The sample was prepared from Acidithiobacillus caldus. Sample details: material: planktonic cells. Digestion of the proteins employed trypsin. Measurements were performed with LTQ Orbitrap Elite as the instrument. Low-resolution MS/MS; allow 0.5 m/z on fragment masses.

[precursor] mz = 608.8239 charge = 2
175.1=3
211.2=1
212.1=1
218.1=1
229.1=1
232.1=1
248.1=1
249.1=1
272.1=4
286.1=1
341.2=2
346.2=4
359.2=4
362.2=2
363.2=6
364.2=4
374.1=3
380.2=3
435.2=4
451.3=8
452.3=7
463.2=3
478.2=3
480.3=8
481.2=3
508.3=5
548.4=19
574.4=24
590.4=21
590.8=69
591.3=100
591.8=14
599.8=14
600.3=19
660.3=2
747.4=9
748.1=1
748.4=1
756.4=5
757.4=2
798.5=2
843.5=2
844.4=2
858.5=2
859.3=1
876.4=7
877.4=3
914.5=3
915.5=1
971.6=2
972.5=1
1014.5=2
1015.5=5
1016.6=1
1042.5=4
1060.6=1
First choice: AIRESAQSAGAR, very high, 99%
Mods: none
Formula: C48H85N19O18
Calculated mass: 1215.6320 Da
Precursor mass error: +1.0 ppm
Protein: Cell shape-determining protein MreB (mreB, A0A1E7YM53)
Protein's organism: Acidithiobacillus caldus
Measured neutral mass: 1215.633 Da
Peak annotations:
175.1,y1
341.2,b3
374.1,y4
599.8,precursor-18^2+
660.3,y7
747.4,y8
756.4,b7
757.4,b7 M+1
843.5,b8
876.4,y9
877.4,y9 M+1
914.5,b9
915.5,b9 M+1
1015.5,y10-17
1016.6,y10-17 M+1
1042.5,b11